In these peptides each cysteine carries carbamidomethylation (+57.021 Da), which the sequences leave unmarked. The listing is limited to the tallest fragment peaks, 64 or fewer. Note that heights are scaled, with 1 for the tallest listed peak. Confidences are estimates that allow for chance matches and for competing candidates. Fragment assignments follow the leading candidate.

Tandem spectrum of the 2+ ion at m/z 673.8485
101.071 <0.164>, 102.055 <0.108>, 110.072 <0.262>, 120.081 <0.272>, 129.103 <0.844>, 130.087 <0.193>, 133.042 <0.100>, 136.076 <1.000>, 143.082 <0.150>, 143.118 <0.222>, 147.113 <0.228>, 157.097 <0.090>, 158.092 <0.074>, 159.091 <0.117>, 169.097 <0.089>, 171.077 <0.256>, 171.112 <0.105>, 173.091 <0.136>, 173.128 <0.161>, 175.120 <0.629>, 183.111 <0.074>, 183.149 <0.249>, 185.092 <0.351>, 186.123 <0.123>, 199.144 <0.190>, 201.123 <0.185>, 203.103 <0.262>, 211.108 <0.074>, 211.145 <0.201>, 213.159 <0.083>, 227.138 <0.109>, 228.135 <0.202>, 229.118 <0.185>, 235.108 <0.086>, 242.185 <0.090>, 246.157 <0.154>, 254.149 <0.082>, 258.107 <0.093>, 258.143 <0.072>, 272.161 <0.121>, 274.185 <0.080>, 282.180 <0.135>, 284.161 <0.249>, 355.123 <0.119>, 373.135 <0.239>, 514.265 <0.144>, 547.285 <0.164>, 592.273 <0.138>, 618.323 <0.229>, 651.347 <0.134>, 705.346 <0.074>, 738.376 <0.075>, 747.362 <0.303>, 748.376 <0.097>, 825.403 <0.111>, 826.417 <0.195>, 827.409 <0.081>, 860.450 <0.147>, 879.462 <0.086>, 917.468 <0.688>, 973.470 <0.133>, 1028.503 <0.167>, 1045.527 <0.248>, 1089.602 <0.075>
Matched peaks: y1 +R 175.120, y5 547.285, y6 +A 618.323, y7 +E 747.362, y8 +L 860.450, y9 +G 917.468, y10 +Q 1045.527, b2 +TT 203.103, y1-17 158.092, y10-17 1028.503, y10-18^2 514.265, b2-18 185.092, b3-18 284.161, int ASV 258.143, Imm-Q 101.071, Imm-E 102.055
Interpretation: TTVQGLEASVADR
Estimated confidence: 99%
Modifications: none
Formula: C55H95N17O22
Calculated monoisotopic mass: 1345.6838 Da
Bond coverage: 8 of 12
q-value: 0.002
Neutral mass: 1345.682 Da
Specificity: one end was not made by the enzyme

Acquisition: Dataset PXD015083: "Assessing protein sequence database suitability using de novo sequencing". Sample details: organism: Leucoraja erinacea (little skate); material: ampullae of Lorenzini hydrogel; extract: tryptic digest, MCX solid phase extraction. Proteins were proteolysed with trypsin. Note that fragmentation was by HCD.